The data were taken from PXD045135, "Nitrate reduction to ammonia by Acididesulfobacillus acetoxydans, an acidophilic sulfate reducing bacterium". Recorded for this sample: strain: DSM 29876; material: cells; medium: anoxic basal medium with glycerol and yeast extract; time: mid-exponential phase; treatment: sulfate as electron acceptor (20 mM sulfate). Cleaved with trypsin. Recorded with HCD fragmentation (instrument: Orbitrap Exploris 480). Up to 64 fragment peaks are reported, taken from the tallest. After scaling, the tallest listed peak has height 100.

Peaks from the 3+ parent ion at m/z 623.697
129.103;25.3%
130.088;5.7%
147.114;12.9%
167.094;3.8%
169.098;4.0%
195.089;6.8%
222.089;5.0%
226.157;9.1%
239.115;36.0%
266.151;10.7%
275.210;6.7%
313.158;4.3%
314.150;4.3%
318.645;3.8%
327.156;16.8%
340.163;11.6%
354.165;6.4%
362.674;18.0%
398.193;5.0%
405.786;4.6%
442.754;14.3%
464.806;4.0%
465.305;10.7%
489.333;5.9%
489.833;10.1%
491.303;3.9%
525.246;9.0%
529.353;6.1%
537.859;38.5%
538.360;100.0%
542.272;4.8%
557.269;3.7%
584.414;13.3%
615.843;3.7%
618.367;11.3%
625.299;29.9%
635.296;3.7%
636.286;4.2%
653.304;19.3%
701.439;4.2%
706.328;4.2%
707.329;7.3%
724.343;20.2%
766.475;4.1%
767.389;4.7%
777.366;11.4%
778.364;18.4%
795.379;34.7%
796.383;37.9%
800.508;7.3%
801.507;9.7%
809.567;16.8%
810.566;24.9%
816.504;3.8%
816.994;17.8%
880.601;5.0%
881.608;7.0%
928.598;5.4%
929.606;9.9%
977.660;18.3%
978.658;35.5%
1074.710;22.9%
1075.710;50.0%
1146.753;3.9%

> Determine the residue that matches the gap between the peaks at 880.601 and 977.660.
The gap comes to 97.059. The residue that fits is proline (P), residue mass 97.053.

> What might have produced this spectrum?
THTANQAAPPAPKPIVKK, probability 0.99

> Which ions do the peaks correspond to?
537.859 y(10) 2+, 239.115 b(2), 795.379 b(8), 129.103 y(1)-H2O, 1074.710 y(10), 724.343 b(7), 653.304 b(6), 977.660 y(9), 362.674 b(7) 2+, 327.156 b(6) 2+, 809.567 y(7), 584.414 y(5), 147.114 y(1), 340.163 b(3), 777.366 b(8)-H2O, 266.151 APP internal, 525.246 b(5), 275.210 y(2), 354.165 b(7)-NH3 2+, 489.333 y(9) 2+, 130.088 y(1)-NH3, 398.193 b(8) 2+, 880.601 y(8), 767.389 a(8), 314.150 ANQ internal, 706.328 b(7)-H2O, 491.303 PPAPK internal, 318.645 b(6)-NH3 2+, 635.296 b(6)-H2O

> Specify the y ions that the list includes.
y1, y2, y5, y7, y8, y9 and y10.

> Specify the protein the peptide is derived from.
Quinonprotein alcohol dehydrogenase-like superfamily (DEACI_2537, A0A8S0XXM2), residues 188 to 205.

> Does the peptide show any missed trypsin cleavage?
Yes, 1; the enzyme did not cut after K17.